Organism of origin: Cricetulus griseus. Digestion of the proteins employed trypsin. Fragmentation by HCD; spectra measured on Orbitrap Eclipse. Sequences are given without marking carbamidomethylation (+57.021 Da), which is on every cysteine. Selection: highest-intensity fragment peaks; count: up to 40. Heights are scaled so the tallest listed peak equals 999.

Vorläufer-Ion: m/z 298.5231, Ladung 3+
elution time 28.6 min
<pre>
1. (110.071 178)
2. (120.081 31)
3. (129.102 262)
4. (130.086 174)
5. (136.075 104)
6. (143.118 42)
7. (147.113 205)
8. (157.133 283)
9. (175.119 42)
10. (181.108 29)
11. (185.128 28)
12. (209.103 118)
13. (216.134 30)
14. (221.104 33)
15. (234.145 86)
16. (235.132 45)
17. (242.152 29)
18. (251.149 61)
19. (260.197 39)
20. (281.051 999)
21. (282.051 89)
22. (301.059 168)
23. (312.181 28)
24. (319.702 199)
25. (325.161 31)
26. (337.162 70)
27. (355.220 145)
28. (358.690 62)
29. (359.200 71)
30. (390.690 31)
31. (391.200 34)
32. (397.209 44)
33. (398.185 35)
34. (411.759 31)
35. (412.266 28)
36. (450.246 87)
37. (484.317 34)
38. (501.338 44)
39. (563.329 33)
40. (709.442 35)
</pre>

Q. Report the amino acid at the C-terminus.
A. K, that is, lysine.

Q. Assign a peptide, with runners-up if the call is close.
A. AIAHQLIK (confident)

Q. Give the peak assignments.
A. 110.071: imm H, 129.102: y1-18, 130.086: y1-17, 147.113: y1, 157.133: a2, 185.128: b2, 260.197: y2, 319.702: y5^2, 337.162: int. AHQ, 355.220: y6^2, 411.759: y7^2, 450.246: int. IAHQ, 501.338: y4

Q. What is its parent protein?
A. NAD-capped RNA hydrolase NUDT12 (A0A8C2LJW4), residues 446 to 453 (not unique: other genes encoding it, 1).

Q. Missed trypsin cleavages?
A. None present.

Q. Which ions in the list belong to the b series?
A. b2.